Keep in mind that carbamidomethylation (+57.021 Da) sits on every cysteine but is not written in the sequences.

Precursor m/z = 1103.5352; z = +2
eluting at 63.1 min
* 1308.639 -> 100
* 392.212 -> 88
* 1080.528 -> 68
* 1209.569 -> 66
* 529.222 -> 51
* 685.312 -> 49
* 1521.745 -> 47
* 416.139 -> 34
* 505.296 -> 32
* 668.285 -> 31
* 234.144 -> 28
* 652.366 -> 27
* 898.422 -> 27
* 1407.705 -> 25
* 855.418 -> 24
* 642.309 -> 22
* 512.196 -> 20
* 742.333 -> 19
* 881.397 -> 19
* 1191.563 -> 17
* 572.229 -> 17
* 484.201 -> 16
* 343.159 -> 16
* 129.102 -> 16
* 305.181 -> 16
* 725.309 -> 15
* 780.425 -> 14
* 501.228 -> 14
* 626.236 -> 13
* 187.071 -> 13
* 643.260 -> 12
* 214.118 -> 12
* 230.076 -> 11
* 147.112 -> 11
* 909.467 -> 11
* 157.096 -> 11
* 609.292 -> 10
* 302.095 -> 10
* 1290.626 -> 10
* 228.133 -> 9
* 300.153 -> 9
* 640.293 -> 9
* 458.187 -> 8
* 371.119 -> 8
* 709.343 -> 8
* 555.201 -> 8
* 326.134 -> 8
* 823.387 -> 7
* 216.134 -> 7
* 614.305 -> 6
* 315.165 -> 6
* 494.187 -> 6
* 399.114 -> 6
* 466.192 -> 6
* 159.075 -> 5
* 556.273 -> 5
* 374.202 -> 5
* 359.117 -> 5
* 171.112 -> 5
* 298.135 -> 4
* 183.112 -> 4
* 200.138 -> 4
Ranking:
1. [+43.0058]-LGEDNINVVEGNEQFISASK, probability 35%
Precursor neutral mass: 2205.056 Da
Assigned peaks:
147.112  y1
234.144  y2
305.181  y3
392.212  y4
505.296  y5
652.366  y6
780.425  y7
909.467  y8
1080.528  y10
1209.569  y11
1308.639  y12
1407.705  y13
1521.745  y14
157.096  b1
214.118  b2
343.159  b3
458.187  b4
572.229  b5
685.312  b6
898.422  b8
216.134  y2-H2O
374.202  y4-H2O
1191.563  y11-H2O
1290.626  y12-H2O
555.201  b5-NH3
668.285  b6-NH3
881.397  b8-NH3
129.102  a1
315.165  a3
159.075  int SA
187.071  int GE
200.138  int NI-CO
228.133  int NI
230.076  int DN
302.095  int GED
359.117  int EDN
416.139  int GEDN

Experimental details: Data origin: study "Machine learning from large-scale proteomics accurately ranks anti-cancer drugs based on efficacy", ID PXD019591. The specimen is from Homo sapiens. Proteins were digested with trypsin. Instrument of acquisition: Q Exactive Plus.